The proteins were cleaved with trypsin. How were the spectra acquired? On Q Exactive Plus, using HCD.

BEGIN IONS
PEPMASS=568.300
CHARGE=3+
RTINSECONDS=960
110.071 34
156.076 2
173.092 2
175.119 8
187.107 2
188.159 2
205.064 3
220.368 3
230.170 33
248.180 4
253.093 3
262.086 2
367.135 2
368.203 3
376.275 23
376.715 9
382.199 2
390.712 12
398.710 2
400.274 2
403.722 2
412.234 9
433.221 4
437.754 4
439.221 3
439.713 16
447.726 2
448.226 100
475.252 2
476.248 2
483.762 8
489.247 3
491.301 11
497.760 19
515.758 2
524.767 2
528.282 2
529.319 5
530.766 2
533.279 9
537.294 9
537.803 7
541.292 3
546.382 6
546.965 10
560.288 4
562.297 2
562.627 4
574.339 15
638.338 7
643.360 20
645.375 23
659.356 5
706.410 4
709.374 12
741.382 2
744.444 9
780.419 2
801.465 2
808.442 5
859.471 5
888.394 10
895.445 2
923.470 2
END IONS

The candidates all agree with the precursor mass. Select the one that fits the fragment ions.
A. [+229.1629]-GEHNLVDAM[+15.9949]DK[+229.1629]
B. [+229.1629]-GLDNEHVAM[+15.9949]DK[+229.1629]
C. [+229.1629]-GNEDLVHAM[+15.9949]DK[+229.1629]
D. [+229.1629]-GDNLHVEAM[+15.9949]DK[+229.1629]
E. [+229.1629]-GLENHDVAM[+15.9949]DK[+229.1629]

Result: E, [+229.1629]-GLENHDVAM[+15.9949]DK[+229.1629].

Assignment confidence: very high, 99%
Labelled peaks:
- 376.275: y1
- 491.301: y2
- 638.338: y3
- 709.374: y4
- 808.442: y5
- 923.470: y6
- 530.766: y7 2+
- 400.274: b2
- 529.319: b3
- 643.360: b4
- 780.419: b5
- 390.712: b5 2+
- 895.445: b6
- 448.226: b6 2+
- 497.760: b7 2+
- 533.279: b8 2+
- 574.339: y3-CH4SO
- 645.375: y4-CH4SO
- 744.444: y5-CH4SO
- 859.471: y6-CH4SO
- 382.199: b5-NH3 2+
- 439.221: b6-H2O 2+
- 439.713: b6-NH3 2+
- 489.247: b7-NH3 2+
- 524.767: b8-NH3 2+
- 546.965: precursor-CH4SO 3+
- 562.297: precursor-H2O 3+
- 562.627: precursor-NH3 3+
- 253.093: internal-HD
- 367.135: internal-NHD
- 110.071: immonium H
- 230.170: whole tag